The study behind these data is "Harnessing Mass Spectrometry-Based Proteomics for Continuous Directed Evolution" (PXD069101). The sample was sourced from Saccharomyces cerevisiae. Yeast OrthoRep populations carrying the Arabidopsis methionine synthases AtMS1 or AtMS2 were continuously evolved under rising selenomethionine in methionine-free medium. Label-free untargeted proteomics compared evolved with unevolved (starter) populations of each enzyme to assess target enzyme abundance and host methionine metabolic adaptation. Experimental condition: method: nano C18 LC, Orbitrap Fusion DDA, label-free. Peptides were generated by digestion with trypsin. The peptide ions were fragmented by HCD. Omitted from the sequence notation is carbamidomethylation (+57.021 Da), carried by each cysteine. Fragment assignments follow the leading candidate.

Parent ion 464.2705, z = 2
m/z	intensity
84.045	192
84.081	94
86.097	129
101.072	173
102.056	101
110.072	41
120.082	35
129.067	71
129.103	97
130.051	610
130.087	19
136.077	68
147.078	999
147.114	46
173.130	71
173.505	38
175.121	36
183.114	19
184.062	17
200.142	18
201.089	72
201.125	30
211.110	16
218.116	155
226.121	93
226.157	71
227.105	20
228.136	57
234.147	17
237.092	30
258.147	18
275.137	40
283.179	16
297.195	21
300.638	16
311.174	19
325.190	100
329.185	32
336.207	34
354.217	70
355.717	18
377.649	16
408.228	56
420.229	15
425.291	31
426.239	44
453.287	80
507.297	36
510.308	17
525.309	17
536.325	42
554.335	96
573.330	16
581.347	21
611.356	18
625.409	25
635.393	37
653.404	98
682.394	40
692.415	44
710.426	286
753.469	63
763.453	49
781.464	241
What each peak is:
y_1: 147.078
y_2: 218.116
y_3: 275.137
b_2: 226.157
b_3: 354.217
b_4: 453.287
b_5: 554.335
b_6: 653.404
b_7: 710.426
b_7^2+: 355.717
b_8: 781.464
y_1-18: 129.067
y_1-17: 130.051
y_2-17: 201.089
b_3-18: 336.207
b_5-18: 536.325
b_6-18: 635.393
b_7-18: 692.415
b_8-18: 763.453
a_4: 425.291
a_6: 625.409
a_8: 753.469
internal-VT-28: 173.130
internal-VT-18: 183.114
internal-QV-28: 200.142
internal-VT: 201.125
internal-PQ: 226.121
internal-QV: 228.136
internal-TVG: 258.147
internal-QVT-18: 311.174
internal-PQV: 325.190
internal-QVT: 329.185
internal-PQVT: 426.239
internal-PQVTV: 525.309
immonium Q-17: 84.045
immonium K-17: 84.081
immonium Q: 101.072
Peptide: KPQVTVGAQ (secure, 99%)
Modified residues: none; Precursor mass error: +8.5 ppm; Intensity explained: 81%; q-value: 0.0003; Protein: Triosephosphate isomerase (TPI1, P00942); Species: Saccharomyces cerevisiae; Observed mass: 926.526 Da; Specificity: one end was not made by the enzyme; Residues whose order the peaks leave open: K1-P2